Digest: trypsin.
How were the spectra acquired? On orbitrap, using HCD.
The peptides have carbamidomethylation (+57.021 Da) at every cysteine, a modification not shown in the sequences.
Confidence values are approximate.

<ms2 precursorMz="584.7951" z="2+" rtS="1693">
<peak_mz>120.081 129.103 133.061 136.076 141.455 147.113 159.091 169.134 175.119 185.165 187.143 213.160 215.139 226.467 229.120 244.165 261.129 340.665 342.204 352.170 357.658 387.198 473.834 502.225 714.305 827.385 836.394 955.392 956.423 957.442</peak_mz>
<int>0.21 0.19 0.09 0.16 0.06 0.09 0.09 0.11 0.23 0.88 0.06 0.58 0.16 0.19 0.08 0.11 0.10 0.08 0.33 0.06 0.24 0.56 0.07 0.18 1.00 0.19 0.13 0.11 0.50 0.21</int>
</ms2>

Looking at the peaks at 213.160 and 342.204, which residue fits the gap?
The difference is 129.044, which corresponds to glutamate (E), residue mass 129.043.

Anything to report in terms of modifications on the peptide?
No modifications to list.

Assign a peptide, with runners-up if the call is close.
LVELPDDPDR
Estimated confidence: 99%

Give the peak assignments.
y1 = 175.119, y3 = 387.198, y4 = 502.225, y6 = 714.305, y6++ = 357.658, y7 = 827.385, y8 = 956.423, b2 = 213.160, b3 = 342.204, a2 = 185.165, internal-VE = 229.120

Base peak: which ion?
Peak m/z 714.305 -> y6: the last 6 residues (PDDPDR), charge 1+.

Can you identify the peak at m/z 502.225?
m/z 502.225 represents y4, namely the last 4 residues (DPDR), charge 1+.

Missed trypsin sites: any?
No, none.